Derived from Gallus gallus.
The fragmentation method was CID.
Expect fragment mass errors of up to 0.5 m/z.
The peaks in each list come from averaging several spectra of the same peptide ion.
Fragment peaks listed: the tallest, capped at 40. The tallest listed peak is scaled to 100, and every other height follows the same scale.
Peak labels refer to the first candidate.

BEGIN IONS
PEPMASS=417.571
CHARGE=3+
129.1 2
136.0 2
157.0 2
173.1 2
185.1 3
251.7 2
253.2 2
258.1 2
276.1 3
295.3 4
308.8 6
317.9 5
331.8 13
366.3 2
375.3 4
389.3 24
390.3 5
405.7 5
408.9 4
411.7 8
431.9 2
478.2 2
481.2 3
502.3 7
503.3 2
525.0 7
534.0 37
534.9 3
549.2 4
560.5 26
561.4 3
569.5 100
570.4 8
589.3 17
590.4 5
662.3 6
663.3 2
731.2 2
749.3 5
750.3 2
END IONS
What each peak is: [(276.1, "y2 +EK"), (389.3, "y3 +L"), (502.3, "y4 +L"), (589.3, "y5 +S"), (534.0, "y9^2"), (569.5, "y10^2 +A"), (185.1, "b2 +IA"), (662.3, "b6"), (331.8, "b6^2"), (749.3, "b7 +S"), (375.3, "b7^2"), (560.5, "y10-H2O^2"), (136.0, "imm. Y"), (390.3, "y3 iso1"), (503.3, "y4 iso1"), (590.4, "y5 iso1"), (663.3, "b6 iso1"), (750.3, "b7 iso1")]
Shortlist:
1) IAKGYESLLEK | almost certain, 99%
Calculated mass: 1249.6918 Da
Explained intensity: 77%
Backbone bonds with an ion: 6 of 10